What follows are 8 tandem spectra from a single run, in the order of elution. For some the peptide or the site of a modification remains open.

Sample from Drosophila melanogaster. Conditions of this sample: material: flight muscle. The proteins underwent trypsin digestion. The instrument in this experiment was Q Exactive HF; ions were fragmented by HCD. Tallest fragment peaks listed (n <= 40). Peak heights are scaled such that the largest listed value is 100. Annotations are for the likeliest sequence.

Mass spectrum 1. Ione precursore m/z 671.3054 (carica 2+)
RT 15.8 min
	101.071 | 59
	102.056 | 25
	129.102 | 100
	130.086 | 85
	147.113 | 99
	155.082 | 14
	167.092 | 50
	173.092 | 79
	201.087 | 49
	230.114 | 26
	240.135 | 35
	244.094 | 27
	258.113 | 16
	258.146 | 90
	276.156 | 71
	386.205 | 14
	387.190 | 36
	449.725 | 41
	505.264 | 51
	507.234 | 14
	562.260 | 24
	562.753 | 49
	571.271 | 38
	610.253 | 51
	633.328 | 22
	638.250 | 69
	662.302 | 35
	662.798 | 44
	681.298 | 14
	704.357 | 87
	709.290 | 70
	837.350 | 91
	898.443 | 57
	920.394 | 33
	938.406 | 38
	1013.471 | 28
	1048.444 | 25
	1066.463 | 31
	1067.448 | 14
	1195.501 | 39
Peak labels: 147.11 y1 +K; 276.16 y2 +E; 505.26 y4 +TQ; 633.33 y5 +Q; 704.36 y6 +A; 898.44 y7 +H[Carbamidomethyl]; 449.73 y7(2+); 1013.47 y8 +D; 507.23 y8(2+); 571.27 y9(2+) +Q; 201.09 b2 +AE; 638.25 b5 +QDH[Carbamidomethyl]; 709.29 b6 +A; 837.35 b7 +Q; 938.41 b8 +T; 1066.46 b9 +Q; 1195.50 b10 +E; 129.10 y1-18; 130.09 y1-17; 258.15 y2-18; 386.21 y3-18; 387.19 y3-17; 562.26 y9-18(2+); 562.75 y9-17(2+); 920.39 b8-18; 1048.44 b9-18; 173.09 a2; 681.30 a6; 662.30 p-18(2+); 662.80 p-17(2+); 230.11 int QT; 244.09 int QD; 101.07 immonium Q; 102.06 immonium E
ID: AEQDH[Carbamidomethyl]AQTQEK
Conf.: 75%
Alternative assignments: something unlisted, 25%
Observed mass: 1340.596 Da

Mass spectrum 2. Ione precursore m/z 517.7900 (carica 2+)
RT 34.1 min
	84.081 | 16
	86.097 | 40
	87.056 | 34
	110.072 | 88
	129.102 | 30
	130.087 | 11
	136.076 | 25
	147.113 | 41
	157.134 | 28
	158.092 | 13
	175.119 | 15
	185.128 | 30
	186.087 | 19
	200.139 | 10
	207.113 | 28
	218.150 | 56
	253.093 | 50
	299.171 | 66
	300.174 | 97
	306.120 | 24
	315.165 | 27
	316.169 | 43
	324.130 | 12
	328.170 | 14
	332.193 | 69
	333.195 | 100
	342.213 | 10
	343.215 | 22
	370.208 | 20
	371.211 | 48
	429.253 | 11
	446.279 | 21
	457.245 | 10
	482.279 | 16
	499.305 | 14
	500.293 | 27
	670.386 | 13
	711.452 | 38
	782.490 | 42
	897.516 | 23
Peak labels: 175.12 y1 +R; 711.45 y7; 782.49 y8 +A; 897.52 y9 +D; 253.09 b2 +HD; 324.13 b3 +A; 158.09 y1-17; 306.12 b3-18; 86.10 immonium L/I; 110.07 immonium H
ID: HDAPAGVVLR
Conf.: 85%
Alternative assignments: something unlisted, 15%
Precursor error: -1.4 ppm
Explained intensity: 27%
Protein's organism: Drosophila melanogaster
Observed mass: 1033.565 Da
Cleavage: one end was not made by the enzyme

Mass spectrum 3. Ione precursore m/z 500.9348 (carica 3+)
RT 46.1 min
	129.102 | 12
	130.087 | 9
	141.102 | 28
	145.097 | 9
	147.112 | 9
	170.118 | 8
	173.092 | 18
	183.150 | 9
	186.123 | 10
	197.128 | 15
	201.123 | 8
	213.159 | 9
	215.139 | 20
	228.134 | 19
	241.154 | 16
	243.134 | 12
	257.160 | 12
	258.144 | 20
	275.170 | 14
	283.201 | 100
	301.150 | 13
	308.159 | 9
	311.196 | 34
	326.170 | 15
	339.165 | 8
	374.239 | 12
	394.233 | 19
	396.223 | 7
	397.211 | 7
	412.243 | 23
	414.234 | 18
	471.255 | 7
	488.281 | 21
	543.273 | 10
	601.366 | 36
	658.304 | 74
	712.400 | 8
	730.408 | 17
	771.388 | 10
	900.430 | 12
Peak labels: 147.11 y1 +K; 275.17 y2 +Q; 374.24 y3 +V; 488.28 y4 +N; 601.37 y5 +L; 730.41 y6 +E; 301.15 b2 +K[Carbamidomethyl]D; 414.23 b3 +I; 543.27 b4 +E; 658.30 b5 +D; 771.39 b6 +L; 900.43 b7 +E; 129.10 y1-18; 130.09 y1-17; 257.16 y2-18; 258.14 y2-17; 471.26 y4-17; 712.40 y6-18; 396.22 b3-18; 397.21 b3-17; 215.14 int IE-28; 228.13 int LN; 243.13 int IE
ID: K[Carbamidomethyl]DIEDLELNVQK
Conf.: 55%
Alternative assignments: [Carbamidomethyl]-KDIEDLELNVQK, 35%
Observed mass: 1499.783 Da

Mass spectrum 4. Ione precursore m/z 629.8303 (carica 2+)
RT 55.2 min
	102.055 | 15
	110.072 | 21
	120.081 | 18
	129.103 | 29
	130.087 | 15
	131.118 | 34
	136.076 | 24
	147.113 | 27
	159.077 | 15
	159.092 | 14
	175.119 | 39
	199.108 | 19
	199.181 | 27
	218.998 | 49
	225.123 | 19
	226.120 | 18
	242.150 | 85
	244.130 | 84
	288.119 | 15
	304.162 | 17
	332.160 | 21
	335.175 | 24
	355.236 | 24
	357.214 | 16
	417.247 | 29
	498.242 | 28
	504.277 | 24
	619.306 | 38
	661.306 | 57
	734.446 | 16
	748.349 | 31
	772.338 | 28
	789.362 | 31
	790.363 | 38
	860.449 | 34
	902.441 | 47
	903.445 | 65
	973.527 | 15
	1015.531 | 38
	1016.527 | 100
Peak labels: 147.11 y1 +K; 335.18 y3 +GM; 498.24 y4 +Y; 661.31 y5 +Y; 789.36 y6 +Q; 902.44 y7 +L; 1015.53 y8 +L; 244.13 b3 +SGV; 357.21 b4 +L; 129.10 y1-18; 130.09 y1-17; 772.34 y6-17; 226.12 b3-18; 355.24 int LLQ; 136.08 immonium Y
ID: SGVLLQYYGMK
Conf.: 99%
Precursor error: +2.6 ppm
Explained intensity: 38%
Observed mass: 1257.646 Da
Cleavage: one end was not made by the enzyme

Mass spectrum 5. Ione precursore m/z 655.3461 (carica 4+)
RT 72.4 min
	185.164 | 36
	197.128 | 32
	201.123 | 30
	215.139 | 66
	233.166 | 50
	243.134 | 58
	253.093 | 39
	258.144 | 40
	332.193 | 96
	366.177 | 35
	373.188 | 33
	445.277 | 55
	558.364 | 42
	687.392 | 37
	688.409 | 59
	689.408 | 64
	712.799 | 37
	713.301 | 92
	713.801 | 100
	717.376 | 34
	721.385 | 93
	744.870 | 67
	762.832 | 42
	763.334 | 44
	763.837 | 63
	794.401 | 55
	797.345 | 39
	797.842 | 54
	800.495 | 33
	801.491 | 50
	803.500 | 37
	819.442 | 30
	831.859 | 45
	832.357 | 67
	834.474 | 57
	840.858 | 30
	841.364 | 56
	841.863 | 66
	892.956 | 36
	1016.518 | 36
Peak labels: 744.87 y12(2+); 794.40 y13(2+) +V; 243.13 b2 +IE; 721.39 b6; 834.47 b7 +I; 258.14 y2-18; 215.14 a2; 366.18 int IHD
ID: IEIIHDIPVVDIDQLVRDEEEK picked at isotope +1
Conf.: 55%
Alternative assignments: something unlisted, 45%
Observed mass: 2617.355 Da (M+1 peak)

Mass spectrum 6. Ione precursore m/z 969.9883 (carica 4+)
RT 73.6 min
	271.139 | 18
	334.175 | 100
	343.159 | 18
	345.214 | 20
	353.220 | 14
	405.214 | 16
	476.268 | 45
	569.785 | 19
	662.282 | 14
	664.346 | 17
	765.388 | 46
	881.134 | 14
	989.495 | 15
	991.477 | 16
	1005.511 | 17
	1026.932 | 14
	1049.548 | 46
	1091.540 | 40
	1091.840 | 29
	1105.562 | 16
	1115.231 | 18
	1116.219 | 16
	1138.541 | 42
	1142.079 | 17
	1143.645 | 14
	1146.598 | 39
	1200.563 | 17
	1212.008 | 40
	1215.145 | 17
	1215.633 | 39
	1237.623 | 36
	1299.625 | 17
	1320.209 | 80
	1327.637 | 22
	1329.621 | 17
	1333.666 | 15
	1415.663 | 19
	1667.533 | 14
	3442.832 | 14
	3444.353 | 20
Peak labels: 476.27 y4; 1146.60 y10; 1049.55 y18(2+); 1215.15 y21(2+) +FAL; 1320.21 y23(2+) +PI; 334.18 b3 +VYA; 405.21 b4 +A; 271.14 int AAQ; 343.16 int NDL
ID: VYAAQADGDESEPIFALPLRDVYHASQNDLILDTK picked at isotope +2
Conf.: 60%
Alternative assignments: something unlisted, 40%
Observed mass: 3875.924 Da (M+2 peak)

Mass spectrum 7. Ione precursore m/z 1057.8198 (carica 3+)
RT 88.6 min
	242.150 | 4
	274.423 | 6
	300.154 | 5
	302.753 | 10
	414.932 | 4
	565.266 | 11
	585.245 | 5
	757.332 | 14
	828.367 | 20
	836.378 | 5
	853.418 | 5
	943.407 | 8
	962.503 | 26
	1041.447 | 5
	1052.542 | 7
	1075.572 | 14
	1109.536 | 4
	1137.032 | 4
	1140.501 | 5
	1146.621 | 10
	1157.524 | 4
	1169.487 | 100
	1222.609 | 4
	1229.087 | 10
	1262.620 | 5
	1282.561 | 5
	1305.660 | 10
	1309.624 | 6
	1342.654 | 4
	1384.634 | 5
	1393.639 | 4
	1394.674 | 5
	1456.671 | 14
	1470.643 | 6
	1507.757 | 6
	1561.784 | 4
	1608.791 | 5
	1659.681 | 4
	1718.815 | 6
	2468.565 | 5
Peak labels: 757.33 y6; 828.37 y7 +A; 943.41 y8 +D; 1169.49 y10 +PE; 585.25 y10(2+); 1282.56 y11 +L; 1470.64 y13 +ST; 1157.52 b10; 1456.67 b13 +ALD; 1041.45 b9-17; 1140.50 b10-17; 300.15 int ALD
ID: FTETNNFGFVALDIMSTLPEDAGTYTC[Carbamidomethyl]R picked at isotope +1
Conf.: 90%
Explained intensity: 50%
Protein's organism: Drosophila melanogaster
Observed mass: 3170.438 Da (M+1 peak)

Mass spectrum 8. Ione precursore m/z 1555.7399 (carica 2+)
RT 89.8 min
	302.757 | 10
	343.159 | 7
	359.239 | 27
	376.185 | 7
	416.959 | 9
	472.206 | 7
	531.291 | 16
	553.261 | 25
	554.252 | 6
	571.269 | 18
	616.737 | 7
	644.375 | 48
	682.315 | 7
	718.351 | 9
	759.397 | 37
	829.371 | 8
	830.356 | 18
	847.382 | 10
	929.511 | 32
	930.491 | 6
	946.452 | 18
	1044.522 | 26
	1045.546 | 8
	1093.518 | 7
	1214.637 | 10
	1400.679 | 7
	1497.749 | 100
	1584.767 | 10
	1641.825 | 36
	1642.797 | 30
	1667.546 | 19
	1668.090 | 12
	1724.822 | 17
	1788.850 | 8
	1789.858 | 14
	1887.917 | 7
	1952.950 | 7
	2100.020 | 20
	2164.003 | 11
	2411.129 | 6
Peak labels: 359.24 y3 +ALR; 531.29 y5 +GD; 644.38 y6 +L; 759.40 y7 +D; 929.51 y9 +AV; 1044.52 y10 +D; 1214.64 y12 +GI; 1400.68 y14 +GE; 1497.75 y15 +P; 1584.77 y16 +S; 1641.83 y17 +G; 1788.85 y18 +M[Oxidation]; 1887.92 y19 +V; 2164.00 y21 +FE; 472.21 b4; 571.27 b5 +V; 847.38 b7 +EF; 946.45 b8 +V; 1093.52 b9 +F; 1952.95 y20-64; 2100.02 y21-64; 553.26 b5-18; 554.25 b5-17; 682.32 b6-18; 829.37 b7-18; 830.36 b7-17; 343.16 int VEN; 376.19 int VEF; 1789.86 y18 M+1
ID: EVENVEFVFEVM[Oxidation]GSPGEGIDAVDLGDALR picked at isotope +1
Conf.: 99%
Explained intensity: 81%
Observed mass: 3109.465 Da (M+1 peak)